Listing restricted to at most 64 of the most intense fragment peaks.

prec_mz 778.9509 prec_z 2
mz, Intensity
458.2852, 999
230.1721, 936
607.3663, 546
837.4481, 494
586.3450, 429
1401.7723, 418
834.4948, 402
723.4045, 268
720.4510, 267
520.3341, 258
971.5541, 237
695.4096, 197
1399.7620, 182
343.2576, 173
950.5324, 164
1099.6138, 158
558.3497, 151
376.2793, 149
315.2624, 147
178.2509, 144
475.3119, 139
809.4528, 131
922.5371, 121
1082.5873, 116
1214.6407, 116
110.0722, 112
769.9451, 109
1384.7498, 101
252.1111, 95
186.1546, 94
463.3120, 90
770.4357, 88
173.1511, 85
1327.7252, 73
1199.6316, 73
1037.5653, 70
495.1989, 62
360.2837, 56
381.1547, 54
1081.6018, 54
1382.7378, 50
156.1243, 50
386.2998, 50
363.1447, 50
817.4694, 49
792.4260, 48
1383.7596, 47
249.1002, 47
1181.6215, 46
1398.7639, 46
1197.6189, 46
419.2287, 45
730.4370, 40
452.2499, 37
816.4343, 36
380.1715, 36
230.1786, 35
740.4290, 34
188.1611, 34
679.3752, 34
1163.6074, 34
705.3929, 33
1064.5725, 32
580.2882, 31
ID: (tmt)-LDQHNISGSK(tmt)
Match probability: 0.99
Calculated mass: 1555.8724 Da | Precursor mass error: +9.5 ppm | Explained intensity: 78% | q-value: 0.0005 | Protein: Uncharacterized protein (Dhaf_0862, B8FX39) | Residues: 20-29 | Organism: Desulfitobacterium hafniense | Neutral mass: 1555.887 Da | Order not fixed by the main ion series: none
Peak annotations: 110.0722 imm(H), 230.1721 tag ion, 252.1111 int. HN, 315.2624 a1, 343.2576 b1, 376.2793 y1, 380.1715 int. QHN, 381.1547 int. DQH, 419.2287 b5^2, 458.2852 b2, 463.3120 y2, 495.1989 int. DQHN, 520.3341 y3, 558.3497 a3, 586.3450 b3, 607.3663 y4, 695.4096 a4, 705.3929 b4-H2O, 720.4510 y5, 723.4045 b4, 769.9451 precursor-H2O^2, 770.4357 precursor-NH3^2, 809.4528 a5, 817.4694 y6-NH3, 834.4948 y6, 837.4481 b5, 922.5371 a6, 950.5324 b6, 971.5541 y7, 1037.5653 b7, 1081.6018 y8-H2O, 1082.5873 y8-NH3, 1099.6138 y8, 1163.6074 b9-H2O, 1181.6215 b9, 1197.6189 y9-NH3, 1214.6407 y9

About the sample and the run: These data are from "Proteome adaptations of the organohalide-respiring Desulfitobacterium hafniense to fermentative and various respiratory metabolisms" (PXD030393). Material from Desulfitobacterium hafniense DCB-2 was analysed. Recorded for this sample: strain: DCB-2; material: cells; extract: OFF-Gel peptide fraction; fraction: 09. The proteins underwent trypsin digestion. Instrument and fragmentation method: Orbitrap Fusion Lumos, HCD.